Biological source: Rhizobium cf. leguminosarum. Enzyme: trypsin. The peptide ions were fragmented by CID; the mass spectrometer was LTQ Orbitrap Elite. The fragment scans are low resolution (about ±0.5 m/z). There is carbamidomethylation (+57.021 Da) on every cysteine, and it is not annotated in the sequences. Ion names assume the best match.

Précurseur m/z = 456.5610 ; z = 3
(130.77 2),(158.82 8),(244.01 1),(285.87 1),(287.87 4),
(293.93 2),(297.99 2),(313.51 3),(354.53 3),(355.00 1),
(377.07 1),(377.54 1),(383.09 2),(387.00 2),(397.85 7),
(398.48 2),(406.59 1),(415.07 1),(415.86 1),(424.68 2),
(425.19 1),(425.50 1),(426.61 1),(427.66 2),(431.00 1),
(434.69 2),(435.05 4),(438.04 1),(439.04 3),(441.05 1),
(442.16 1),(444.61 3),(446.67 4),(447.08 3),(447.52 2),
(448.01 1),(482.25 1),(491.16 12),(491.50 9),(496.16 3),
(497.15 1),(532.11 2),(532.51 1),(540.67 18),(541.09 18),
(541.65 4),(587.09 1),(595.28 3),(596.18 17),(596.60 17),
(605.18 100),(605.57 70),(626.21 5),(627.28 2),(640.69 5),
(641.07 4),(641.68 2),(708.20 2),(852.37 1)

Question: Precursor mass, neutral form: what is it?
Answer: Result 1366.661 Da; calc: (m/z − 1.00728) × 3.

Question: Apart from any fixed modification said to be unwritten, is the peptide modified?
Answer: No, none to report.

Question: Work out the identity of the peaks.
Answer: a2+ = 130.77, b2+ = 158.82, b3+ = 287.87, b4+ = 387.00, y8++ = 491.16, y9++ = 540.67, y10-H2O++ = 596.18, y10++ = 605.18, y11++ = 640.69

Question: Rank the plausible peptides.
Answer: SAEVLDHANHFK (prob. 0.99)

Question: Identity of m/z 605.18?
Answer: m/z 605.18 corresponds to y10++, i.e. the last 10 residues (EVLDHANHFK), charge 2+.

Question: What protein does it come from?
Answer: Dihydrolipoyl dehydrogenase (BMW22_09890, A0A1L3Z8N1, Rhizobium leguminosarum), residues 56 to 67 (other genes whose proteins hold it: 12).

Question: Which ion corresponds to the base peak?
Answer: At m/z 605.18 the ion is y10++, which denotes the last 10 residues (EVLDHANHFK), charge 2+.